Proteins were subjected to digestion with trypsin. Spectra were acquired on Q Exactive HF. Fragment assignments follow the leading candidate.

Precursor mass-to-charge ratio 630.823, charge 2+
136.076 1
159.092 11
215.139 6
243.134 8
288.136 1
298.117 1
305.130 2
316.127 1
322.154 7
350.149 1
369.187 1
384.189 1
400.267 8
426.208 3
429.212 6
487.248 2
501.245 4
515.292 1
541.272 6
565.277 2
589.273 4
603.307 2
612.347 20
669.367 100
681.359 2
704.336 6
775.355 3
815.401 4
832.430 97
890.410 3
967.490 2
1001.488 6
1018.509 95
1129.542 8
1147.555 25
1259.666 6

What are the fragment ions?
400.267 [y3] | 515.292 [y4] | 612.347 [y5] | 669.367 [y6] | 832.430 [y7] | 1018.509 [y8] | 1147.555 [y9] | 243.134 [b2] | 429.212 [b3] | 815.401 [y7-NH3] | 1001.488 [y8-NH3] | 501.245 [y8-NH3++] | 1129.542 [y9-H2O] | 565.277 [y9-H2O++] | 215.139 [a2] | 288.136 [int(EW-CO)] | 298.117 [int(EW-H2O)] | 316.127 [int(EW)] | 322.154 [int(WY-CO)] | 350.149 [int(WY)] | 369.187 [int(PDR)] | 426.208 [int(GPDR)] | 136.076 [immonium Y] | 159.092 [immonium W]

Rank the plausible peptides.
- IEWYGPDRPK (0.99)

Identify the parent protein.
Chlorophyll a-b binding protein, chloroplastic (cabII-2, Q9AXF6), residues 30 to 39 (not unique: other genes encoding it, 1).

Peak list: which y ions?
y3, y4, y5, y6, y7, y8 and y9.